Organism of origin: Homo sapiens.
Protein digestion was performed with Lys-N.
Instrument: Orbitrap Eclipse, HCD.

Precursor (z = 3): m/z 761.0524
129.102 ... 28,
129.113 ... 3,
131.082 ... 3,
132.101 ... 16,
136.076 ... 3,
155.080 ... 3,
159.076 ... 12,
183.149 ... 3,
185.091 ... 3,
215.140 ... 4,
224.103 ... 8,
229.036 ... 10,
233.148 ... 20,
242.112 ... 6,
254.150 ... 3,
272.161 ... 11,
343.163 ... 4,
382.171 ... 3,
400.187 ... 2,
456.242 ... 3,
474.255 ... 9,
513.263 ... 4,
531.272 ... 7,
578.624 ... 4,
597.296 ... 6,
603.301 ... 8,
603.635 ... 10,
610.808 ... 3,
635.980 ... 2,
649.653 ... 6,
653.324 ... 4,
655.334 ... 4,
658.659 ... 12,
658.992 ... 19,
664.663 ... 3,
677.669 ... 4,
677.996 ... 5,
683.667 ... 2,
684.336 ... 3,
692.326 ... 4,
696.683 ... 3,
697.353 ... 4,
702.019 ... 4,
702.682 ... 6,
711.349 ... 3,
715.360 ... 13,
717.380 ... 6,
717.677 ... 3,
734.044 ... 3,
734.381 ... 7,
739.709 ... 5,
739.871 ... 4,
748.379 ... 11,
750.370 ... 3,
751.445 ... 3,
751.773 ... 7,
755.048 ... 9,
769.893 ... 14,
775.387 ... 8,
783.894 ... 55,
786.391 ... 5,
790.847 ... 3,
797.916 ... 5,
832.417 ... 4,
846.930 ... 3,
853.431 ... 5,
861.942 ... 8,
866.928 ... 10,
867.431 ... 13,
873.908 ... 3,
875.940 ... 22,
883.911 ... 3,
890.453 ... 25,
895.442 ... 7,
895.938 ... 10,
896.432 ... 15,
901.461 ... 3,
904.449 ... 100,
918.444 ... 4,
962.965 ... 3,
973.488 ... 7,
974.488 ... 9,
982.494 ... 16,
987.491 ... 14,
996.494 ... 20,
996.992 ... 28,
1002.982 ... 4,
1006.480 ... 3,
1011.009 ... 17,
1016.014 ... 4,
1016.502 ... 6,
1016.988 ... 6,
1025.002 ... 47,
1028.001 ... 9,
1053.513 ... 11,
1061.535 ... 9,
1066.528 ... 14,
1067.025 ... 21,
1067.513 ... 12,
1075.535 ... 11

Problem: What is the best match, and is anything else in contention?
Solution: KVAFRDC(+57.02)EGRYLAPSGPSGTL (99%)

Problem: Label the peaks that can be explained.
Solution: [(904.45, "b16++"), (783.89, "b13++"), (1025.00, "b19++"), (996.99, "b18++ isotope"), (875.94, "b15++"), (1067.03, "b20-NH3++"), (996.49, "b18++"), (233.15, "y2+"), (132.10, "y1+"), (896.43, "b16-NH3++ isotope"), (1066.53, "b20-H2O++"), (987.49, "b18-H2O++"), (715.36, "y8+"), (867.43, "b15-NH3++"), (159.08, "internal GT"), (748.38, "b12++"), (272.16, "y3-H2O+"), (1075.54, "b20++"), (895.94, "b16-NH3++"), (866.93, "b15-H2O++"), (474.26, "y5+"), (755.05, "parent-H2O+++"), (224.10, "internal PSG-H2O"), (775.39, "b13-NH3++"), (531.27, "y6+"), (895.44, "b16-H2O++"), (1016.50, "b19-NH3++"), (242.11, "internal PSG"), (786.39, "y9+"), (1016.01, "b19-H2O++"), (697.35, "y8-H2O+"), (343.16, "internal PSGT"), (832.42, "b14++"), (739.87, "b12-NH3++"), (918.44, "y17++"), (513.26, "y6-H2O+"), (215.14, "y2-H2O+"), (136.08, "imm Y"), (1006.48, "b8+"), (185.09, "internal PS"), (129.11, "imm R"), (456.24, "y5-H2O+"), (131.08, "internal GT-CO"), (155.08, "internal GP")]

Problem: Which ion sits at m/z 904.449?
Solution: Peak at m/z 904.449, assigned b16++: the first 16 residues (KVAFRDCEGRYLAPSG), charge 2+.

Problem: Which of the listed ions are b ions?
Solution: b8, b12, b13, b14, b15, b16, b18, b19 and b20.

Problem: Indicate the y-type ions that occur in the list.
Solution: y1, y2, y5, y6, y8, y9 and y17.